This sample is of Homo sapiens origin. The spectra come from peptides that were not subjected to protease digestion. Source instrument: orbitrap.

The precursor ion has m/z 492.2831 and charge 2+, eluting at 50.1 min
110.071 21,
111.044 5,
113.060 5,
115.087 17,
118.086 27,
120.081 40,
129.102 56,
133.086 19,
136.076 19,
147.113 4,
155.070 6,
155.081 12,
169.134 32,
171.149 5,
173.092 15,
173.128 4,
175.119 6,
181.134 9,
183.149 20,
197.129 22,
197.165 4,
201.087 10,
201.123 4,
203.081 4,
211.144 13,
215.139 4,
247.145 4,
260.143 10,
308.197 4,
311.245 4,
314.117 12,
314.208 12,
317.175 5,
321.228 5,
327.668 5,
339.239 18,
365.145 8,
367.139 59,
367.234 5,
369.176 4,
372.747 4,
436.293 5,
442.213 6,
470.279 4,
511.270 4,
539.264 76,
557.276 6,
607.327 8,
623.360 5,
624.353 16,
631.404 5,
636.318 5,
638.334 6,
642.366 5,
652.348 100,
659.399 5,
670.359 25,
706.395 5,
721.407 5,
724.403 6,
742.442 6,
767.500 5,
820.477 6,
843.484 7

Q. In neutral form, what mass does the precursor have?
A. Neutral mass = 2 × (m/z − 1.00728) = 982.552 Da.

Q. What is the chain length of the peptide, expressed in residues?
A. Number of residues: 9.

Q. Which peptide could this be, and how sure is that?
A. EAMKPLPVV
Estimated probability: 95%
Close rivals: none found

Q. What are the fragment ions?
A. 118.09: y1; 314.21: y3; 201.09: b2; 557.28: b5; 670.36: b6; 314.12: b3-H2O; 442.21: b4-H2O; 539.26: b5-H2O; 652.35: b6-H2O; 173.09: a2; 642.37: a6; 308.20: internal PLP; 339.24: internal KPL; 436.29: internal KPLP; 470.28: internal MKPL

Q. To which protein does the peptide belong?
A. Potassium voltage-gated channel subfamily E member 4 (KCNE4, Q8WWG9), residues 133 to 141.

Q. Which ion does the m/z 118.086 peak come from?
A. m/z 118.086 is due to y1, that is, the last residue (V), charge 1+.